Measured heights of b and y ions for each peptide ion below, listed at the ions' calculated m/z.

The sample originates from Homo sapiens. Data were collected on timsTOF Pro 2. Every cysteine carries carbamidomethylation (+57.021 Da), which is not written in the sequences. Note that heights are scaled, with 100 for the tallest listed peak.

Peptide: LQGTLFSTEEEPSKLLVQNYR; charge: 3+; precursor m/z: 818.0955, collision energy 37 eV
> 242.150	100 (b2)
> 400.219	14 (b4)
> 513.303	48 (b5)
> 580.284	51 (y4)
> 609.354	74 (y10^2)
> 660.372	15 (b6)
> 673.875	42 (y11^2)
> 679.352	16 (y5)
> 738.396	39 (y12^2)
> 747.404	31 (b7)
> 774.383	64 (b14^2)
> 792.436	58 (y6)
> 802.918	40 (y13^2)
> 830.925	31 (b15^2)
> 853.441	32 (y14^2)
> 896.957	48 (y15^2)
> 905.520	14 (y7)
> 937.001	28 (b17^2)
> 970.492	76 (y16^2)
> 977.494	6 (b9)
> 1027.034	56 (y17^2)
> 1033.615	13 (y8)
> 1077.557	29 (y18^2)
> 1106.068	96 (y19^2)
> 1106.536	22 (b10)
> 1120.647	6 (y9)
> 1170.098	38 (y20^2)
> 1217.700	25 (y10)
> 1419.664	23 (b13)
> 1475.785	27 (y12)

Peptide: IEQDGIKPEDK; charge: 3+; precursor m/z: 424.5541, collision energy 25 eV
> 243.134	15 (b2)
> 262.140	30 (y2)
> 371.193	44 (b3)
> 391.182	24 (y3)
> 393.721	23 (y7^2)
> 451.235	26 (y8^2)
> 486.219	13 (b4)
> 488.235	72 (y4)
> 505.761	22 (b9^2)
> 515.264	28 (y9^2)
> 543.241	34 (b5)
> 563.275	26 (b10^2)
> 579.786	100 (y10^2)
> 616.330	93 (y5)
> 656.325	16 (b6)
> 729.414	21 (y6)
> 786.436	14 (y7)
> 901.463	73 (y8)

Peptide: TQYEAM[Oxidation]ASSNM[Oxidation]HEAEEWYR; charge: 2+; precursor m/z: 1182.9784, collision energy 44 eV
> 393.177	84 (b3)
> 853.384	46 (y6)
> 982.427	80 (y7)
> 1380.564	50 (y10)
> 1467.596	100 (y11)

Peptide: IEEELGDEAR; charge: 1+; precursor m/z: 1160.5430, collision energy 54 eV
> 375.199	69 (y3)
> 501.219	100 (b4)
> 547.247	89 (y5)
> 614.303	70 (b5)
> 660.331	77 (y6)
> 789.374	59 (y7)
> 915.394	30 (b8)
> 918.416	70 (y8)

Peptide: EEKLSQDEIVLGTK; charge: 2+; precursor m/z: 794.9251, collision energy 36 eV
> 248.160	100 (y2)
> 305.182	56 (y3)
> 387.187	77 (b3)
> 418.266	45 (y4)
> 500.271	90 (b4)
> 517.334	25 (y5)
> 587.304	58 (b5)
> 715.362	11 (b6)
> 830.389	33 (b7)
> 874.488	59 (y8)
> 959.432	35 (b8)
> 1002.547	54 (y9)
> 1072.516	59 (b9)
> 1089.579	83 (y10)
> 1171.584	11 (b10)
> 1202.663	30 (y11)

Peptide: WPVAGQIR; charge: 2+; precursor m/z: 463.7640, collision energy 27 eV
> 284.139	7 (b2)
> 288.203	8 (y2)
> 383.208	5 (b3)
> 416.262	8 (y3)
> 454.245	6 (b4)
> 473.283	21 (y4)
> 511.266	7 (b5)
> 544.320	45 (y5)
> 643.389	24 (y6)
> 740.441	100 (y7)
> 752.409	3 (b7)

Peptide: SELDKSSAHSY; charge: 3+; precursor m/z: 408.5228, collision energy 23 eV
> 269.113	18 (y2)
> 282.624	26 (y5^2)
> 374.180	8 (b7^2)
> 390.188	21 (y7^2)
> 406.172	19 (y3)
> 445.193	8 (b4)
> 447.701	32 (y8^2)
> 477.209	21 (y4)
> 478.228	20 (b9^2)
> 504.243	100 (y9^2)
> 521.744	24 (b10^2)
> 564.241	33 (y5)
> 568.765	35 (y10^2)
> 651.273	40 (y6)
> 779.368	21 (y7)
> 894.395	15 (y8)
> 1007.479	14 (y9)

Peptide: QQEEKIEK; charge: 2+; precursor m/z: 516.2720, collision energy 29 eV
> 257.124	93 (b2)
> 276.155	70 (y2)
> 386.167	82 (b3)
> 389.239	83 (y3)
> 515.210	26 (b4)
> 517.334	80 (y4)
> 643.305	47 (b5)
> 646.377	67 (y5)
> 775.420	100 (y6)
> 885.431	63 (b7)
> 903.478	44 (y7)

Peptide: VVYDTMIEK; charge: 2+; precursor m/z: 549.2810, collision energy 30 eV
> 199.144	2 (b2)
> 276.155	2 (y2)
> 362.207	4 (b3)
> 389.239	4 (y3)
> 477.234	4 (b4)
> 520.280	3 (y4)
> 578.282	3 (b5)
> 621.328	11 (y5)
> 709.323	1 (b6)
> 736.355	14 (y6)
> 822.407	1 (b7)
> 899.418	100 (y7)
> 951.449	3 (b8)
> 998.486	14 (y8)

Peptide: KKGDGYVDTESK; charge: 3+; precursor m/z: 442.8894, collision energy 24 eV
> 363.187	30 (y3)
> 464.235	59 (y4)
> 486.267	100 (b5)
> 579.262	75 (y5)
> 649.330	83 (b6)
> 678.330	60 (y6)

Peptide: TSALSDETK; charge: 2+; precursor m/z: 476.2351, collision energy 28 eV
> 260.124	9 (b3)
> 377.203	5 (y3)
> 460.240	4 (b5)
> 492.230	7 (y4)
> 575.267	6 (b6)
> 579.262	31 (y5)
> 692.346	33 (y6)
> 763.383	100 (y7)
> 850.415	15 (y8)

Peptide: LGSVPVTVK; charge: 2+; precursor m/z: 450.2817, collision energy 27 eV
> 258.145	45 (b3)
> 347.229	25 (y3)
> 357.213	28 (b4)
> 543.350	70 (y5)
> 553.334	12 (b6)
> 642.419	19 (y6)
> 654.382	10 (b7)
> 729.451	32 (y7)
> 786.472	100 (y8)